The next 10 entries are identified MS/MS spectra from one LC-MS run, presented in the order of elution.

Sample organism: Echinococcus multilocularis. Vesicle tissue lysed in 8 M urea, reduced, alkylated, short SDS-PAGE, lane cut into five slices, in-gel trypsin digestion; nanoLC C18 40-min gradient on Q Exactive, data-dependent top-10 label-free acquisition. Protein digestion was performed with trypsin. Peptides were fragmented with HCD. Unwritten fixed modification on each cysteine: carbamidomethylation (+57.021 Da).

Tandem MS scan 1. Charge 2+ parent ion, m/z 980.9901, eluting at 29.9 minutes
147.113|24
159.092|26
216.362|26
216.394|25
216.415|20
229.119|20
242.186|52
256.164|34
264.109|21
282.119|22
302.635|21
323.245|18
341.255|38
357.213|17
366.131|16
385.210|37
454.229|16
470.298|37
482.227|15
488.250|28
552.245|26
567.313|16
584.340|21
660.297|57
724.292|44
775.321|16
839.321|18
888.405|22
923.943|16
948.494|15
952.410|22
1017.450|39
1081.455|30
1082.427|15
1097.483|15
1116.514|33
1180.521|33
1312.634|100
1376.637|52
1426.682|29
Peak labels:
mz,ion
1312.634,y12-CH4SO
660.297,y6-CH4SO
1376.637,y12
242.186,b2
724.292,y6
1017.450,y9-CH4SO
341.255,b3
470.298,b4
1180.521,y10
1116.514,y10-CH4SO
1081.455,y9
1426.682,y13-CH4SO
488.250,y4-CH4SO
552.245,y4
952.410,y8
888.405,y8-CH4SO
584.340,b5
839.321,y7
323.245,b3-H2O
357.213,KVE internal
775.321,y7-CH4SO
923.943,y16++
567.313,b5-NH3
948.494,prec-CH4SO++
Proposed sequence: IKVENPVVELDGDEM[+15.9949]TR selected as M+1, probability 0.99
Modifications: oxidation on M15 | Calculated mass: 1958.9619 Da | Bonds covered: 11 of 16

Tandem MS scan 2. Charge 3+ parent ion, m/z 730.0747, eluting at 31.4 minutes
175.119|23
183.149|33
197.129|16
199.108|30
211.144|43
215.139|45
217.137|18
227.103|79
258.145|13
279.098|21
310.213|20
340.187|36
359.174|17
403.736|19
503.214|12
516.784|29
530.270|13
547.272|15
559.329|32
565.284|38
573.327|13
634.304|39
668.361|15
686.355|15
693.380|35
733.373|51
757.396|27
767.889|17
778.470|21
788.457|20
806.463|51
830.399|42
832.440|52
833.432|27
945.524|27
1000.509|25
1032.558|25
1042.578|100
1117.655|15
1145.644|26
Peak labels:
mz,ion
1042.578,y10
227.103,PE internal
832.440,y8
733.373,y7
806.463,b7
211.144,IP internal
634.304,y6
565.284,b5
340.187,IPE internal
693.380,b6
183.149,IP-CO internal
199.108,PE-CO internal
516.784,b9++
945.524,y9
1145.644,b10
1032.558,b9
778.470,a7
310.213,PLV internal
788.457,b7-H2O
403.736,b7++
1117.655,a10
547.272,y5
258.145,y2-H2O
573.327,b10++
Proposed sequence: GHRVDKIPELPLVVSGDVEK selected as M+1, probability 0.99
Modifications: none | Calculated mass: 2186.2059 Da | Bonds covered: 10 of 19 | Species: Echinococcus multilocularis

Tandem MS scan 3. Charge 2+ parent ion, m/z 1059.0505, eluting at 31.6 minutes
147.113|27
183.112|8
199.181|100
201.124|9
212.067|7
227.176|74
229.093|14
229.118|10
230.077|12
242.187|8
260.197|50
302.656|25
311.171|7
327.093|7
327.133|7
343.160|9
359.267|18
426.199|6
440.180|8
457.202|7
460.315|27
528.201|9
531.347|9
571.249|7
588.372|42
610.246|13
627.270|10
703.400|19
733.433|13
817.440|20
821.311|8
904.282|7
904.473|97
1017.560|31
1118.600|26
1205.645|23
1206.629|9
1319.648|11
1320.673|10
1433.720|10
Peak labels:
mz,ion
199.181,a2
904.473,y9
227.176,b2
260.197,y2
588.372,y6
1017.560,y10
147.113,y1
460.315,y4
1118.600,y11
1205.645,y12
817.440,y8
703.400,y7
359.267,y3
229.093,NN internal
230.077,DN internal
229.118,LD internal
1433.720,y14
201.124,IS internal
343.160,LDN internal
531.347,y5
242.187,y2-H2O
183.112,IS-H2O internal
457.202,LDNN internal
Proposed sequence: LILDNNNNSTISNDGATVLK selected as M+1, probability 0.98
Modifications: none | Calculated mass: 2115.0808 Da | Bonds covered: 14 of 19 | Species: Echinococcus multilocularis

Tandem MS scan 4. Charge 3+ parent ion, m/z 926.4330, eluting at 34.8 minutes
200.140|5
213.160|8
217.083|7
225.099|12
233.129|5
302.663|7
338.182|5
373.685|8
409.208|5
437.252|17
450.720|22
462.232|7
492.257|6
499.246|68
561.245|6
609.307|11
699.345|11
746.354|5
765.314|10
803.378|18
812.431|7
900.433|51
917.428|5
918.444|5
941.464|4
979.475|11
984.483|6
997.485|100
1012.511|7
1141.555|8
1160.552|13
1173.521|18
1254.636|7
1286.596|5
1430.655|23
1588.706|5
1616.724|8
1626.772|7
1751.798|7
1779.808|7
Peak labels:
mz,ion
997.485,y9
499.246,y9++
900.433,y8
1430.655,b13
450.720,y8++
803.378,y7
1173.521,b10
437.252,y3
1160.552,y10
609.307,y5
979.475,y9-H2O
765.314,b6
373.685,y6++
1616.724,b14
1751.798,a15
1779.808,b15
217.083,b2
561.245,PPGHGD internal
338.182,y2
409.208,PPVD internal
1286.596,b11
746.354,y6
Proposed sequence: SENYDRPPVDLSGWYPPGHGDVYR selected as M+1, probability 0.99
Modifications: none | Calculated mass: 2775.2677 Da | Bonds covered: 13 of 23 | Species: Echinococcus multilocularis

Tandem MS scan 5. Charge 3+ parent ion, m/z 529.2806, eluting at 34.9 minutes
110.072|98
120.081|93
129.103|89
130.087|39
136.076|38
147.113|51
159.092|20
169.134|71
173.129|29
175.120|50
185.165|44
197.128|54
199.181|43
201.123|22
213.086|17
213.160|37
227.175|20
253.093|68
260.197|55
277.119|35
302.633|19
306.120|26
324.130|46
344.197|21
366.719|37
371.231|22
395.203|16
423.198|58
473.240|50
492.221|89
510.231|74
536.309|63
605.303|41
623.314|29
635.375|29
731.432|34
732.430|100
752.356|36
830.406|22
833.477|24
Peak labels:
mz,ion
732.430,y6
110.072,immonium H
120.081,immonium F
129.103,y1-H2O
492.221,b5-H2O
510.231,b5
169.134,PV-CO internal
253.093,b2
536.309,y4
423.198,b4
260.197,y2
197.128,PV internal
147.113,y1
473.240,PVFE internal
324.130,b3
605.303,b6-H2O
130.087,y1-NH3
366.719,y6++
752.356,b7
277.119,FE internal
623.314,b6
635.375,y5
173.129,SI-CO internal
306.120,b3-H2O
833.477,y7
201.123,SI internal
371.231,y3-H2O
344.197,PVF internal
395.203,a4
Proposed sequence: HDAVSIETPVFELK selected as M+1, probability 0.99
Modifications: none | Calculated mass: 1583.8195 Da | Bonds covered: 11 of 13 | Species: Echinococcus multilocularis

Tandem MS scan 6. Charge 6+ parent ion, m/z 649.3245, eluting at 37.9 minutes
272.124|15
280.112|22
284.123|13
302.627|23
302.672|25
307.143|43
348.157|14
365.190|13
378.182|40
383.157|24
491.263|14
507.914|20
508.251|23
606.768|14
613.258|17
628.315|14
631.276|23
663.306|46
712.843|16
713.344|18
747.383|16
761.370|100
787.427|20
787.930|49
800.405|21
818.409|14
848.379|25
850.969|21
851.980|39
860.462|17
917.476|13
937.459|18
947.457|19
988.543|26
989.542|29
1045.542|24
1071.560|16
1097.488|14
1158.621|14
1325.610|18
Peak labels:
mz,ion
761.370,y13++
663.306,y11++
307.143,y2
378.182,y3
848.379,b8
383.157,b4-H2O
508.251,y13+++ isotope
631.276,b6-H2O
800.405,y7
507.914,y13+++
947.457,b9
1325.610,y11
937.459,y8
713.344,y12++ isotope
712.843,y12++
272.124,b3
348.157,AEF internal
606.768,y10++
491.263,y4
1097.488,y9
628.315,y5
284.123,PGE internal
365.190,LNH internal
Proposed sequence: EAAEFTAQVIVLNHPGEIGAGYTPVLDCHTAHIACK selected as M+1, probability 0.85
Modifications: only the fixed ones | Calculated mass: 3888.8927 Da | Bonds covered: 14 of 35

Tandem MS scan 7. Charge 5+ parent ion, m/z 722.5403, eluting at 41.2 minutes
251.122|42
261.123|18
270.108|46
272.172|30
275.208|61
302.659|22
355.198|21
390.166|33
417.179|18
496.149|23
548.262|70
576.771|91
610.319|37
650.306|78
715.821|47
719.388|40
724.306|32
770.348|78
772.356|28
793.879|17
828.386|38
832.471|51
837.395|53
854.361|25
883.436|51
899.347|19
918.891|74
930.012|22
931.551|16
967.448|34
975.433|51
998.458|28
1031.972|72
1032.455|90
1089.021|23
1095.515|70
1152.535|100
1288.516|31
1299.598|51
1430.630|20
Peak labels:
mz,ion
1152.535,y10
576.771,y10++
650.306,y11++
770.348,y6
1031.972,b18++
548.262,y9++
1095.515,y9
275.208,y2
837.395,b15++
1299.598,y11
883.436,y7
715.821,y12++
270.108,GPD internal
828.386,b15-H2O++
610.319,y5
967.448,b17++
390.166,PYE internal
998.458,y8
496.149,CGYD internal
355.198,KPE internal
1430.630,y12
261.123,PY internal
417.179,FGPD internal
793.879,b14++
Proposed sequence: LLGESFKPEDFHGESPYEIMFGPDICGYDKK selected as M+3, probability 0.90
Modifications: only the fixed ones | Calculated mass: 3604.6531 Da | Bonds covered: 13 of 30

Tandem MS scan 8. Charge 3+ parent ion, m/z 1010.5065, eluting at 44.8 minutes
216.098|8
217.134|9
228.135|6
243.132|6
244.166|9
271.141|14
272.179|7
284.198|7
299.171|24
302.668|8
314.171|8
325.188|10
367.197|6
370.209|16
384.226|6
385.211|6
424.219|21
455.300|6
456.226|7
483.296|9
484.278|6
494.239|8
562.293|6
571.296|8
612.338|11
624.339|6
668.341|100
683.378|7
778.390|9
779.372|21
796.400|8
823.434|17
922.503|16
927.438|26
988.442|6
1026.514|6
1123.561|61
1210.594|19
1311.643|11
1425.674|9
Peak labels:
mz,ion
668.341,y6
1123.561,y10
927.438,y8
299.171,b3
424.219,y4
779.372,y7-NH3
1210.594,y11
823.434,b9-H2O
370.209,b4
922.503,b10-H2O
271.141,AQA internal
1311.643,y12
612.338,b6
483.296,b5
1425.674,y13
571.296,y5
314.171,ALE internal
796.400,y7
216.098,NT internal
683.378,b7
456.226,PVMQ internal
384.226,AQAL internal
562.293,y10++
1026.514,y9
367.197,y3
228.135,IN internal
455.300,a5
385.211,ALEA internal
Proposed sequence: VAQALEAGTVWINSYNTSPVMQPFGGYK selected as M+1, probability 0.95
Modifications: none | Calculated mass: 3027.4800 Da | Bonds covered: 16 of 27 | Species: Echinococcus multilocularis

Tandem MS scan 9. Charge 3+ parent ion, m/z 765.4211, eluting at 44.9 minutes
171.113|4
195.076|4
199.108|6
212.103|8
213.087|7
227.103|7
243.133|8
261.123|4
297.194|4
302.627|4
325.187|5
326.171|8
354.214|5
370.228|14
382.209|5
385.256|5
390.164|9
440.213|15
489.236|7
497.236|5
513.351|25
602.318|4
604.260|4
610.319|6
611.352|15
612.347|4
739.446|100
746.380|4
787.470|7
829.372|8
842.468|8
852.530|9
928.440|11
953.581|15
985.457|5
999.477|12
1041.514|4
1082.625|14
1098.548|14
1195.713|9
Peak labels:
mz,ion
739.446,y6
513.351,y4
953.581,y8
440.213,PGGLD internal
1082.625,y9
370.228,y6++
1098.548,b11
999.477,b10
852.530,y7
1195.713,y10
390.164,PYE internal
326.171,LDP internal
243.133,IE internal
212.103,GPG internal
842.468,y14++
489.236,LDPY internal
213.087,DP internal
227.103,PE internal
199.108,PE-CO internal
610.319,b7
354.214,a5
325.187,b4
382.209,b5
171.113,b2
297.194,a4
261.123,PY internal
602.318,PYEVI internal
Proposed sequence: LGPGGLDPYEVIETLPEPLRK selected as M+1, probability 0.99
Modifications: none | Calculated mass: 2292.2365 Da | Bonds covered: 11 of 20 | Species: Echinococcus multilocularis

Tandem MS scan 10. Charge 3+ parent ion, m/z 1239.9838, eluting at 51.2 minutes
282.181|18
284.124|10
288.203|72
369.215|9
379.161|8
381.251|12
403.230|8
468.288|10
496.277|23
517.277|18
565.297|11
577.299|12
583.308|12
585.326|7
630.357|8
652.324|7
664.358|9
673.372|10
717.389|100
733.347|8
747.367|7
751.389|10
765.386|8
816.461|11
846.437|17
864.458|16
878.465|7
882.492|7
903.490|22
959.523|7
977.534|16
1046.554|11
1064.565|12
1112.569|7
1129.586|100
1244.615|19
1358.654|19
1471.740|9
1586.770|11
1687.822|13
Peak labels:
mz,ion
717.389,y6
1129.586,y10
288.203,y2
496.277,PIAVD internal
903.490,y8
1244.615,y11
1358.654,y12
517.277,y4
282.181,PIA internal
846.437,b8-H2O
977.534,b9
1687.822,y15
577.299,b5
583.308,PIAVDS internal
1064.565,b10
381.251,PIAV internal
1046.554,b10-H2O
816.461,y7
1586.770,y14
565.297,y10++
369.215,SPIA internal
1471.740,y13
733.347,b7-H2O
403.230,y3
379.161,SQY internal
630.357,y5
959.523,b9-H2O
1112.569,y10-NH3
Proposed sequence: VVSQYSSILSPIAVDSVLAVTDLNDPESVSLNDIR selected as M+2, probability 0.99
Modifications: none | Calculated mass: 3714.9204 Da | Bonds covered: 16 of 34 | Species: Echinococcus multilocularis